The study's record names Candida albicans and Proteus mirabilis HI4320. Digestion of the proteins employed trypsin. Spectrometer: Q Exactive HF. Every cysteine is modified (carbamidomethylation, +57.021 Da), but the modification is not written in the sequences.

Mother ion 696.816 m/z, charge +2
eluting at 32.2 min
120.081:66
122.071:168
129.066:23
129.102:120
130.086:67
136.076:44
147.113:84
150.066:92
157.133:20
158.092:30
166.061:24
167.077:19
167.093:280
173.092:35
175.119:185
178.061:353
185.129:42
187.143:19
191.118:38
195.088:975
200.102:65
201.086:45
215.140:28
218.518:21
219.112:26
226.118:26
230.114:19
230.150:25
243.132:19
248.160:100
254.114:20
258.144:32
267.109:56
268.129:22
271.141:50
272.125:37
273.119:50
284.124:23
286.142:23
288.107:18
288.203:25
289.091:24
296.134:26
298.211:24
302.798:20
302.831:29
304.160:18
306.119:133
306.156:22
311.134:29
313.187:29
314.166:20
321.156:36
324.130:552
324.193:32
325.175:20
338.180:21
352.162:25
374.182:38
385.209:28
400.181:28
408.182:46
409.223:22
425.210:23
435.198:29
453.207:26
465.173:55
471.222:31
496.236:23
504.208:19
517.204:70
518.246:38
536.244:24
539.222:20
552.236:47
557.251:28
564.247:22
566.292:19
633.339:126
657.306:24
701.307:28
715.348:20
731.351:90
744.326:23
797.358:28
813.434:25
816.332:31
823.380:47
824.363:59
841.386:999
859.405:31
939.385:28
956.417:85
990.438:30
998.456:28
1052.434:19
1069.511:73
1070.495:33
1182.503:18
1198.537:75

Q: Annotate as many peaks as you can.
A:
175.119: y1
338.180: y2
425.210: y3
657.306: y5
744.326: y6
841.386: y7
956.417: y8
1069.511: y9
1198.537: y10
195.088: b2
324.130: b3
552.236: b5
158.092: y1-NH3
321.156: y2-NH3
408.182: y3-NH3
539.222: y4-NH3
823.380: y7-H2O
824.363: y7-NH3
939.385: y8-NH3
306.119: b3-H2O
167.093: a2
296.134: a3
215.140: int. EI-CO
243.132: int. EI
267.109: int. HE
504.208: int. PSTMS
136.076: imm(Y)

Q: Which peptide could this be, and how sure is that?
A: GHEIDPSTMSYR, 99%

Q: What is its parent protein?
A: DNA topoisomerase 4 subunit A (parC, B4F2J2, Proteus mirabilis), residues 519 to 530.